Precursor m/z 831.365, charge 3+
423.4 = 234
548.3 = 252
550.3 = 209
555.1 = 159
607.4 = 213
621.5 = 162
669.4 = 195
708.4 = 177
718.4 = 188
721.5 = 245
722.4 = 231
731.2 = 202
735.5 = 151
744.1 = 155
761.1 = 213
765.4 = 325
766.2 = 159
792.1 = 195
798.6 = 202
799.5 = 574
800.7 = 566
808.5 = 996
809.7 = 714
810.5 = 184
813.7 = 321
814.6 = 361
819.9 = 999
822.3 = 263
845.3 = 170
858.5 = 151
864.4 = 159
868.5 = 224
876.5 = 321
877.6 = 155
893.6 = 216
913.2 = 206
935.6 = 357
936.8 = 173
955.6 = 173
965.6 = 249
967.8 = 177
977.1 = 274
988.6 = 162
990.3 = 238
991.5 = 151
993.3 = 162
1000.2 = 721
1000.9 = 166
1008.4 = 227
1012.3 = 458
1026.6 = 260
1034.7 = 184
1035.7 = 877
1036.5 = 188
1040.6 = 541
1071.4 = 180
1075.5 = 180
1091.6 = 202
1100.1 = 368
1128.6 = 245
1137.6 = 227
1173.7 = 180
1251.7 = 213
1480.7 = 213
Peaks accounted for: y(3)+ +EFK = 423.4 | y(5)+ +LA = 607.4 | y(6)+ +N = 721.5 | y(7)+ +S = 808.5 | y(8)+ +F = 955.6 | y(11)++ +NDG = 621.5 | y(14)++ +DQD = 800.7 | y(15)++ +Q = 864.4 | b(5)+ = 550.3 | b(7)+ +TN = 765.4 | b(8)+ +Q = 893.6 | b(9)+ +D = 1008.4 | b(13)+ = 1480.7 | b(18)++ = 1000.2 | b(19)++ +A = 1035.7 | b(20)++ +E = 1100.1 | b(21)++ +F = 1173.7 | b(8)-NH3+ = 876.5 | b(19)-H2O++ = 1026.6 | b(8)-NH3+ M+1 = 877.6
Match: YGLTDTNQDQDNDGFSNLAEFK (confident)
Formula: C106H154N28O42
Theoretical neutral mass: 2491.0775 Da
Backbone bonds with an ion: 14 of 21
Precursor neutral mass: 2491.073 Da

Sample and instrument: Organisms in this study: Bathymodiolus thermophilus and Bathymodiolus azoricus. The sample: material: gill tissue. The sample was digested using trypsin. Fragment tolerance: 0.5 m/z.